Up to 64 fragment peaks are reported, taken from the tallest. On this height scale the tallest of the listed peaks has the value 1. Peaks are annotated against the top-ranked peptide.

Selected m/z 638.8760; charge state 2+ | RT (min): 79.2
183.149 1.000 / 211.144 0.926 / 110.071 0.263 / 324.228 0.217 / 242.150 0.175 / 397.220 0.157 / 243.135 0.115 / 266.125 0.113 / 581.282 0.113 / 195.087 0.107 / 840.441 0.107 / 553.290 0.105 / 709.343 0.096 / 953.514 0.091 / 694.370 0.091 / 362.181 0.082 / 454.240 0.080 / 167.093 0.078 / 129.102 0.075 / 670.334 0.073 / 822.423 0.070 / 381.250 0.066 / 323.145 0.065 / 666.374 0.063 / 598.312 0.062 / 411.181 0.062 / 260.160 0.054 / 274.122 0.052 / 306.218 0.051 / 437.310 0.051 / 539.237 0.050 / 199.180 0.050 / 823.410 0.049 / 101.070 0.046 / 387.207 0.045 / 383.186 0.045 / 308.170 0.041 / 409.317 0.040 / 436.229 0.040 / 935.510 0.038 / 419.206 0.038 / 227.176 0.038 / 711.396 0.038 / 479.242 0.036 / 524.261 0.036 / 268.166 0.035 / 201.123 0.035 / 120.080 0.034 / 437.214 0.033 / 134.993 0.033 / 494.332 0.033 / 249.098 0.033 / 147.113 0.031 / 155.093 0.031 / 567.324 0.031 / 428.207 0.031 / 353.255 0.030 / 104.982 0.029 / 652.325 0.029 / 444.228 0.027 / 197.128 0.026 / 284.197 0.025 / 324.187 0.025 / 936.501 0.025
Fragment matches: y2 260.160, y3 397.220, y4 454.240, y5 567.324, y6 670.334, y8 840.441, y9 953.514, b2 211.144, b3 324.228, b4 437.310, b5 494.332, y2-H2O 242.150, y2-NH3 243.135, y4-H2O 436.229, y4-NH3 437.214, y8-NH3 823.410, y9-NH3 936.501, b3-H2O 306.218, a2 183.149, a4 409.317, GH-CO internal 167.093, GH internal 195.087, IL-CO internal 199.180, IL internal 227.176, HQ internal 266.125, GIC internal 274.122, ILG internal 284.197, LGH internal 308.170, GHQ internal 323.145, PILG internal 381.250, LGIC internal 387.207, CLGH internal 411.181, Q immonium 101.070, H immonium 110.071
Proposed peptide: LPILGICLGHQL
Assignment confidence: very high, 99%
PTMs: none
Precursor error: +0.1 ppm
Bonds covered: 9 of 11
Protein match: GMP synthase [glutamine-hydrolyzing] subunit A (guaAA, Q58970)
Neutral mass: 1275.737 Da
Order not fixed by the main ion series: L1-P2, Q11-L12

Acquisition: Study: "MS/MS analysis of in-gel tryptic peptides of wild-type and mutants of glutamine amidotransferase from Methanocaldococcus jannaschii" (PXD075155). Sample organism: Methanocaldococcus jannaschii. Purified protein run on 12% SDS-PAGE, band cut out, reduced with DTT, in-gel trypsin digestion, C18 desalting; nanoLC (PepMap C18, 25 cm) Q Exactive HF, positive mode, data-dependent top-15 HCD MS/MS. Sample details: material: purified recombinant glutamine amidotransferase, in-gel tryptic peptides; genotype: D110N substitution. Protease used: trypsin. Instrument | Q Exactive HF.